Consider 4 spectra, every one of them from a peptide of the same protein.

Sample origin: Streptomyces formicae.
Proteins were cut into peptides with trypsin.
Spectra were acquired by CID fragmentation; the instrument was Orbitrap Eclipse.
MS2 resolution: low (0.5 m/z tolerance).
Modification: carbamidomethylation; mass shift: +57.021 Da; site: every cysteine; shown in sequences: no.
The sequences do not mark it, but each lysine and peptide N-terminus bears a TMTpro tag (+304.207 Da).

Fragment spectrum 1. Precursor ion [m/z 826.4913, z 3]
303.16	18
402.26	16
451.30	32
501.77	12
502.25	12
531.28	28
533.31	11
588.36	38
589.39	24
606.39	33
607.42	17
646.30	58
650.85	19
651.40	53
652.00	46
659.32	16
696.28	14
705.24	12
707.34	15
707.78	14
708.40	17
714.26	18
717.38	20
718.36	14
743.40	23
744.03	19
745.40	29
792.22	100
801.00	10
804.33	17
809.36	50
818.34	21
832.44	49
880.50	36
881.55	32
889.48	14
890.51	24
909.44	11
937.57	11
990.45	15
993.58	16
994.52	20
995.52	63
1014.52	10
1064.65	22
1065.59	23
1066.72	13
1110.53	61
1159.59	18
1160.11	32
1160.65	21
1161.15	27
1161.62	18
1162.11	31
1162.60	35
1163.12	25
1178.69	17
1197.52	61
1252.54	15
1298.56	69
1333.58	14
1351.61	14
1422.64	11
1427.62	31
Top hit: SLTPSVLGQLIALYEHK (prob. 0.99)
Peak annotations: 451.30 is y1, 588.36 is y2, 606.39 is b3, 607.42 is b3 isotope, 646.30 is y8++, 650.85 is b10++, 696.28 is y16+++, 707.34 is b11++, 717.38 is y3, 743.40 is b12++, 880.50 is y4, 889.48 is b6, 993.58 is y5, 1014.52 is b16++, 1064.65 is y6, 1159.59 is y7-H2O, 1160.65 is y7-NH3

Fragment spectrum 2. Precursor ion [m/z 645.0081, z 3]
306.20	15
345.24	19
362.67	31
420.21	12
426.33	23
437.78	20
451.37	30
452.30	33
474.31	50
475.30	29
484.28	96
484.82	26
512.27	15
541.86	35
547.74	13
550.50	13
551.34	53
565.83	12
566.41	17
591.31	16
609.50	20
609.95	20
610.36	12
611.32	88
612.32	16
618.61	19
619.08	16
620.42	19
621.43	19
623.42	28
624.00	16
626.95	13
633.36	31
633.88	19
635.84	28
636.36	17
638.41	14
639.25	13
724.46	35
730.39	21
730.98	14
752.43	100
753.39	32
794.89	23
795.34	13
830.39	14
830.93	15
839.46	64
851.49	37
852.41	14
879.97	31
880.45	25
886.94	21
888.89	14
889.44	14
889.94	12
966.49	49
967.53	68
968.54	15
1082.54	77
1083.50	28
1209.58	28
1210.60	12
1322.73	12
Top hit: FVSNVDGADLHEAVR (prob. 0.99)
Peak annotations: 306.20 is y5++, 345.24 is y3, 362.67 is y6++, 420.21 is y7++, 452.30 is b1, 474.31 is y4, 484.28 is y9++, 512.27 is b7++, 541.86 is y10++, 547.74 is b8++, 551.34 is b2, 591.31 is y11++, 611.32 is y5, 612.32 is y5 isotope, 620.42 is b3-H2O, 638.41 is b3, 724.46 is y6, 730.39 is b11++, 752.43 is b4, 753.39 is b4 isotope, 794.89 is b12++, 830.39 is b13++, 839.46 is y7, 851.49 is b5, 852.41 is b5 isotope, 879.97 is b14++, 966.49 is b6, 967.53 is y9, 968.54 is y9 isotope, 1082.54 is y10, 1083.50 is y10 isotope, 1209.58 is b9, 1210.60 is b9 isotope, 1322.73 is b10

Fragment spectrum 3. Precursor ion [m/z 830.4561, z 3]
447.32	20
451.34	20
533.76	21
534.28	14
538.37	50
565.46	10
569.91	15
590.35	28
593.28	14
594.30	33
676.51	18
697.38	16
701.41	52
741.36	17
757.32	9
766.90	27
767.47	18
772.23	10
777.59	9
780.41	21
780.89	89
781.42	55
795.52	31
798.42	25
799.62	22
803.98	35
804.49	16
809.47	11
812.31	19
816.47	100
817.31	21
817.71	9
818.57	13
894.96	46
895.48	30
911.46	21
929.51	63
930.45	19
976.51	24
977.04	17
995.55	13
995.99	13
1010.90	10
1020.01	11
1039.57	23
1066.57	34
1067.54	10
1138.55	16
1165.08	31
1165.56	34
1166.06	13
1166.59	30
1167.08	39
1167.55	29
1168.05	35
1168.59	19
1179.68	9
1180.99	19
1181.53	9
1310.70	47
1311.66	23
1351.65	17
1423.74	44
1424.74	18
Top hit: GTAYTLQVGDLHIDYSK (prob. 0.99)
Peak annotations: 451.34 is y1, 533.76 is y6++, 534.28 is b3, 538.37 is y2, 569.91 is b8++, 590.35 is y7++, 676.51 is y9++ or y15+++, 697.38 is b4, 701.41 is y3, 780.41 is b5-H2O, 780.89 is b12++, 798.42 is b5, 816.47 is y4, 817.31 is y4 isotope, 894.96 is b14++, 911.46 is b6, 929.51 is y5, 930.45 is y5 isotope, 976.51 is b15++, 1020.01 is b16++, 1039.57 is b7, 1066.57 is y6, 1067.54 is y6 isotope, 1138.55 is b8, 1179.68 is y7, 1310.70 is b10, 1311.66 is b10 isotope, 1351.65 is y9, 1423.74 is b11, 1424.74 is b11 isotope

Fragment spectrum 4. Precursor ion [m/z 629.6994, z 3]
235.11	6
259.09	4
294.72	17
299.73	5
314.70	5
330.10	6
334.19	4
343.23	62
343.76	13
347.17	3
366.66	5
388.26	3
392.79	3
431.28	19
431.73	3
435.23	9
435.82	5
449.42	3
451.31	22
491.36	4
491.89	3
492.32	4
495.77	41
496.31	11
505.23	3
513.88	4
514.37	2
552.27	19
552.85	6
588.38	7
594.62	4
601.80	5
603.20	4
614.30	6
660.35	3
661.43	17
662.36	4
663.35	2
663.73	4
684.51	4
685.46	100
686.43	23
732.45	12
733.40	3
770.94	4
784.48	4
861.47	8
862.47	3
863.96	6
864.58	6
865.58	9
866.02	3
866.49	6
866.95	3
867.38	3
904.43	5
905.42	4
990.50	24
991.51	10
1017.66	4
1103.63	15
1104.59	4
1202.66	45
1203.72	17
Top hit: AEGVAEELVPHK (prob. 0.99)
Peak annotations: 294.72 is y2++, 343.23 is y6+++ or y3++, 392.79 is y4++, 431.28 is b6++, 449.42 is y5++, 451.31 is y1, 495.77 is b7++, 513.88 is y6++, 552.27 is b8++, 588.38 is y2, 601.80 is b9++, 661.43 is b4, 662.36 is b4 isotope, 685.46 is y3, 686.43 is y3 isotope, 732.45 is b5, 733.40 is b5 isotope, 784.48 is y4, 861.47 is b6, 862.47 is b6 isotope, 990.50 is b7, 991.51 is b7 isotope, 1103.63 is b8, 1104.59 is b8 isotope, 1202.66 is b9, 1203.72 is b9 isotope

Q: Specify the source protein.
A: Glucose-6-phosphate isomerase (pgi, A0A291Q622).

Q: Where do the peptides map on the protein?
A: GTAYTLQVGDLHIDYSK (41-57), FVSNVDGADLHEAVR (183-197), AEGVAEELVPHK (450-461), SLTPSVLGQLIALYEHK (476-492).

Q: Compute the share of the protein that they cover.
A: Covered: 61 of 550 residues = 11%.